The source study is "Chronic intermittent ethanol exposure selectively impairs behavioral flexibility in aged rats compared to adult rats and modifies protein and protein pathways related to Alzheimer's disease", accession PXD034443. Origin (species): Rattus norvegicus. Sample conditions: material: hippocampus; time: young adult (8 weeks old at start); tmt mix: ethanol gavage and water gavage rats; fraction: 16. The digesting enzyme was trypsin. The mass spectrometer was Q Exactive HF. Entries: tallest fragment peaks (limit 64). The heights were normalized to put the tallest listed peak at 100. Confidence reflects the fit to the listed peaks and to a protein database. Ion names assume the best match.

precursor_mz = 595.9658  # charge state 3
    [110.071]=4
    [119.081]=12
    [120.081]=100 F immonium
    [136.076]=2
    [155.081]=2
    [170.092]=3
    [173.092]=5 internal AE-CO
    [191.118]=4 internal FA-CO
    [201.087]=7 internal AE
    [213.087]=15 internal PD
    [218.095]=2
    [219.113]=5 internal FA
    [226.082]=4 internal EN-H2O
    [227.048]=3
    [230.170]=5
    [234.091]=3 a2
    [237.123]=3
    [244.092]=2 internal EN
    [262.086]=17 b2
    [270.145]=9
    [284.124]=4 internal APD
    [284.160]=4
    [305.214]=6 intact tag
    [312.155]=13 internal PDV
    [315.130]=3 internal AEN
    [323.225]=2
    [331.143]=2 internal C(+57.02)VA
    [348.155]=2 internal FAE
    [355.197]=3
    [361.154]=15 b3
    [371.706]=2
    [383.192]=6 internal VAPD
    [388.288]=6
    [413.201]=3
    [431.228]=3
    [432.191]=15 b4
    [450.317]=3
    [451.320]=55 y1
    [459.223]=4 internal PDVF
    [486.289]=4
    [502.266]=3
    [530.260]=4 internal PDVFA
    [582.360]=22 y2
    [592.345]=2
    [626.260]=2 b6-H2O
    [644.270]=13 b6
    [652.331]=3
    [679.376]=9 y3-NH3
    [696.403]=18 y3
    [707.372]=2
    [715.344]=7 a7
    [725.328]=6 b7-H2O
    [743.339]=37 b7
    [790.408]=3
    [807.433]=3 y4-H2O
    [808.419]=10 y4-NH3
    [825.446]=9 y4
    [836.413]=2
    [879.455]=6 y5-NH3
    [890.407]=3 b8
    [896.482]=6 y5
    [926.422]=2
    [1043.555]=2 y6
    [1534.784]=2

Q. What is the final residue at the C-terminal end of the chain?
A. Lysine [K].

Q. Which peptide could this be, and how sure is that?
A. TC(+57.02)VAPDVFAENMK(+304.21) - confident, 99%

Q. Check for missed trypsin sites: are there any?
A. No site was missed.

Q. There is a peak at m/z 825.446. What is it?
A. Assignment for m/z 825.446: y4, i.e. the last 4 residues (ENMK), charge 1+.

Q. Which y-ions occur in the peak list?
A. y1, y2, y3, y4, y5 and y6.

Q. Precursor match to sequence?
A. theoretical_mz=595.9660; error=-0.3 ppm.